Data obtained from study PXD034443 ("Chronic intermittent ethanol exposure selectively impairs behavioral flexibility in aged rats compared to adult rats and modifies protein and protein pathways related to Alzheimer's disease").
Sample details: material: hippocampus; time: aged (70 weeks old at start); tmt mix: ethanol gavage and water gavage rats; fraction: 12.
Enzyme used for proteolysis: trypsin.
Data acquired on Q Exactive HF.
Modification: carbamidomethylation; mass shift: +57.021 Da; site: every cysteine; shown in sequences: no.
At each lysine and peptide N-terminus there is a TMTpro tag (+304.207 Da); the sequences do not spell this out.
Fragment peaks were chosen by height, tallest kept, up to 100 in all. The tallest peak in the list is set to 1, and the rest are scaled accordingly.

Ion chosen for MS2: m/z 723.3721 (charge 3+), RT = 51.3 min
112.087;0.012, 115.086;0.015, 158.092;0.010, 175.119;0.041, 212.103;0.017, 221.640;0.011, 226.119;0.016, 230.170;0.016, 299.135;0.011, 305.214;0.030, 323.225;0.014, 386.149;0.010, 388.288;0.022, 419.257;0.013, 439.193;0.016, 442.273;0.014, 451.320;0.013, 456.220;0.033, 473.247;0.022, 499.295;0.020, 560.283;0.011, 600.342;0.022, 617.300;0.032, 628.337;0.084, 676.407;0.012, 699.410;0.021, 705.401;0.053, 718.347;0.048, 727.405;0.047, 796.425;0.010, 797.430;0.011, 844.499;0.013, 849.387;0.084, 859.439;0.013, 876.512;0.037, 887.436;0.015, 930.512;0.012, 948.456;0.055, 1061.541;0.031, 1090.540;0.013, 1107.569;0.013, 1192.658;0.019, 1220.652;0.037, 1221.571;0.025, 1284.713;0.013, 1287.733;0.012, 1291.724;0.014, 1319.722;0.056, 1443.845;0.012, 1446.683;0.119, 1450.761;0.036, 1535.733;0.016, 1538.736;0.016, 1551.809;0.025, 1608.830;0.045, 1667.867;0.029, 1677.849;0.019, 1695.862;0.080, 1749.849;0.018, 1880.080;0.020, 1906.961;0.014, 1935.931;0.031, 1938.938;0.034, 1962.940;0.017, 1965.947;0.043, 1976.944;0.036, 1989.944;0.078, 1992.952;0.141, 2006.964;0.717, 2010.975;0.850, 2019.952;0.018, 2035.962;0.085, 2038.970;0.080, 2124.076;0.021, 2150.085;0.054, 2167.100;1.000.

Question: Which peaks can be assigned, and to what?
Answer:
| m/z | ion |
|---|---|
| 175.119 | y1 |
| 473.247 | y4 |
| 560.283 | y5 |
| 617.300 | y6 |
| 718.347 | y7 |
| 849.387 | y8 |
| 948.456 | y9 |
| 1061.541 | y10 |
| 1221.571 | y11 |
| 1446.683 | y13 |
| 1749.849 | y15 |
| 419.257 | b1 |
| 1107.569 | b6 |
| 1220.652 | b7 |
| 1319.722 | b8 |
| 1450.761 | b9 |
| 1551.809 | b10 |
| 1608.830 | b11 |
| 1695.862 | b12 |
| 1906.961 | b14 |
| 158.092 | y1-NH3 |
| 456.220 | y4-NH3 |
| 705.401 | b3-NH3 |
| 930.512 | b5-NH3 |
| 1090.540 | b6-NH3 |
| 1677.849 | b12-H2O |
| 1192.658 | a7 |
| 1291.724 | a8 |
| 1667.867 | a12 |
| 299.135 | internal-SPN |
| 386.149 | internal-PQC |
| 112.087 | imm R-NH3 |
| 305.214 | cleaved tag |

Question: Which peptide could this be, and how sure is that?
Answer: NFRPQCLVMTGSPNSR
P(correct): 99%

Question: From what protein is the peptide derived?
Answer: Solute carrier family 12 member 2 (Slc12a2, E9PTX9), residues 777 to 792 (other genes whose proteins hold it: 2).

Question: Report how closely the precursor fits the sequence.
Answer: Using the theoretical m/z of 723.3723, one obtains an error of -0.3 ppm.

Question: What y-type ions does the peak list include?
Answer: y1, y4, y5, y6, y7, y8, y9, y10, y11, y13 and y15.